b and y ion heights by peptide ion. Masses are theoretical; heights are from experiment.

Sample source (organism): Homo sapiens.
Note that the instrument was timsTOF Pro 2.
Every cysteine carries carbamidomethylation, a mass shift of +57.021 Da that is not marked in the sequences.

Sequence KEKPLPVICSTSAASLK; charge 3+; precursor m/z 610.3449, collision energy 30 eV
298.692	88	b5²⁺
347.218	45	b6²⁺
347.229	34	y3
386.240	27	b3
396.753	53	b7²⁺
418.266	35	y4
453.295	48	b8²⁺
462.726	54	y9²⁺
483.293	45	b4
489.303	4	y5
519.268	61	y10²⁺
533.310	89	b9²⁺
576.335	66	y6
576.826	62	b10²⁺
596.377	25	b5
617.329	28	y12²⁺
627.350	44	b11²⁺
670.866	37	b12²⁺
677.383	50	y7
693.429	14	b6
722.397	34	y14²⁺
764.415	74	y8
785.419	37	b15²⁺
786.445	48	y15²⁺
792.498	45	b7
841.961	38	b16²⁺
850.966	27	y16²⁺
905.582	61	b8
924.445	54	y9
1037.530	100	y10
1136.598	46	y11
1233.651	19	y12

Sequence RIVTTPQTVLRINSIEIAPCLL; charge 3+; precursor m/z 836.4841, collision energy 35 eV
405.217	15	y3
502.269	100	y4
571.356	9	b5
573.307	34	y5
686.391	13	y6
746.952	10	b13²⁺
790.468	2	b14²⁺
815.433	14	y7
847.010	27	b15²⁺
911.531	19	b16²⁺
968.073	29	b17²⁺
1003.591	90	b18²⁺
1132.133	14	b20²⁺

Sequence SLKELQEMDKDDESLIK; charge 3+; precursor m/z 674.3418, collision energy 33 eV
201.123	55	b2
260.197	48	y2
329.218	57	b3
350.205	62	b6²⁺
373.281	10	y3
414.727	54	b7²⁺
458.261	29	b4
460.313	46	y4
474.256	52	y8²⁺
531.769	41	y9²⁺
571.345	33	b5
589.356	57	y5
597.290	90	y10²⁺
601.808	54	b10²⁺
659.321	74	b11²⁺
661.811	53	y11²⁺
699.404	40	b6
704.383	60	y6
716.835	67	b12²⁺
725.840	37	y12²⁺
781.356	32	b13²⁺
782.382	57	y13²⁺
819.409	63	y7
824.872	100	b14²⁺
828.446	41	b7
846.903	100	y14²⁺
881.414	46	b15²⁺
910.951	94	y15²⁺
937.956	27	b16²⁺
947.504	29	y8
959.487	27	b8
967.493	42	y16²⁺
1062.531	55	y9
1074.514	21	b9
1193.572	35	y10
1322.614	27	y11
1563.757	12	y13

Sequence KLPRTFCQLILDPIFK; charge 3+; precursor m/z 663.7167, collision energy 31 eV
242.186	6	b2
294.181	19	y2
339.239	8	b3
366.718	7	y6²⁺
372.232	5	b6²⁺
407.265	8	y3
423.260	9	y7²⁺
452.247	9	b7²⁺
479.802	7	y8²⁺
495.340	7	b4
504.318	72	y4
516.276	25	b8²⁺
543.832	7	y9²⁺
572.818	52	b9²⁺
596.388	4	b5
619.345	18	y5
623.847	6	y10²⁺
629.360	46	b10²⁺
685.902	8	b11²⁺
732.429	51	y6
743.416	31	b12²⁺
743.456	7	b6
791.942	9	b13²⁺
825.955	4	y13²⁺
845.513	33	y7
848.484	7	b14²⁺
874.482	100	y14²⁺
903.487	1	b7
922.019	4	b15²⁺
931.024	28	y15²⁺
958.597	24	y8
1031.546	14	b8
1086.656	9	y9
1144.630	11	b9
1246.686	3	y10
1257.714	3	b10
1370.798	2	b11
1393.755	3	y11
1485.825	2	b12

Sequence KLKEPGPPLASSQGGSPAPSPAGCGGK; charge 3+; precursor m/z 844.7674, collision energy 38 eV
549.245	38	y6
646.298	33	y7
733.330	55	y8
830.383	100	y9
847.504	25	b8
901.420	36	y10
998.472	17	y11
1056.558	52	b23²⁺
1199.547	49	y14

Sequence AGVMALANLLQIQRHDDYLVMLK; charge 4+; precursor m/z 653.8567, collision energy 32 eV
228.134	47	b3
260.197	40	y2
359.175	39	b4
430.212	32	b5
603.390	36	y5
614.333	7	b7
645.337	87	y10²⁺
709.366	100	y11²⁺
728.376	38	b8
765.909	66	y12²⁺
766.453	68	y6
829.938	12	y13²⁺
841.460	58	b9
881.480	29	y7
886.480	70	y14²⁺
943.022	96	y15²⁺
954.544	81	b10
996.507	42	y8
1000.043	50	y16²⁺
1035.562	41	y17²⁺
1062.057	53	b19²⁺
1092.104	80	y18²⁺
1127.622	40	y19²⁺
1289.667	40	y10
1530.810	19	y12

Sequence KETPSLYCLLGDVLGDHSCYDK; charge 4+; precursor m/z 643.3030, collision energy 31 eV
359.193	15	b3
425.203	47	y3
543.277	35	b5
546.773	40	b9²⁺
585.234	21	y4
597.266	26	y10²⁺
654.780	28	y11²⁺
656.361	47	b6
672.266	27	y5
683.291	95	y12²⁺
739.833	100	y13²⁺
796.375	77	y14²⁺
809.325	34	y6
819.425	28	b7
876.390	45	y15²⁺
924.352	19	y7
979.455	27	b8
981.373	28	y8
1092.539	23	b9
1094.457	45	y9
1365.574	23	y12

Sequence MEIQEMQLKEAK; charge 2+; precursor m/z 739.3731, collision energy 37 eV
218.150	20	y2
261.090	51	b2
347.193	18	y3
374.174	40	b3
475.287	18	y4
502.233	20	b4
588.372	23	y5
631.276	16	b5
716.430	29	y6
762.316	10	b6
847.471	52	y7
890.375	19	b7
976.513	100	y8
1003.459	10	b8
1104.572	39	y9
1131.554	13	b9
1217.656	25	y10
1260.596	11	b10
1331.633	9	b11
1346.698	14	y11

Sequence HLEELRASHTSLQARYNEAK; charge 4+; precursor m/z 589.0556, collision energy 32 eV
218.150	42	y2
251.150	45	b2
380.193	94	b3
426.222	88	y7²⁺
461.235	66	y4
468.749	78	b8²⁺
490.251	79	y8²⁺
537.278	79	b9²⁺
590.309	90	y10²⁺
622.320	60	b5
640.833	100	y11²⁺
687.860	88	b12²⁺
780.400	52	y6
788.397	63	y14²⁺
851.437	32	y7
865.458	69	b15²⁺
1068.533	65	b18²⁺

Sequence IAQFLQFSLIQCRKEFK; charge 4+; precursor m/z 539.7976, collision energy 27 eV
423.224	66	y3
460.255	39	b4
554.800	94	y8²⁺
573.340	52	b5
611.342	81	y9²⁺
654.858	100	y10²⁺
728.392	92	y11²⁺
848.466	60	b7
848.964	93	y13²⁺
867.451	35	y6
995.509	18	y7

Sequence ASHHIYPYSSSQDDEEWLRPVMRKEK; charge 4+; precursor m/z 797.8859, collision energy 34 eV
403.701	41	b7²⁺
433.194	71	b4
485.233	50	b8²⁺
528.749	47	b9²⁺
546.278	33	b5
572.265	32	b10²⁺
679.810	100	b12²⁺
709.342	61	b6
806.394	50	b7
858.448	25	y13²⁺
887.513	52	y7
915.962	41	y14²⁺
923.879	12	b16²⁺
969.458	49	b8
979.991	41	y15²⁺
1023.507	67	y16²⁺
1056.490	51	b9
1067.023	75	y17²⁺
1110.539	41	y18²⁺
1156.698	22	y9
1192.071	36	y19²⁺
1240.597	43	y20²⁺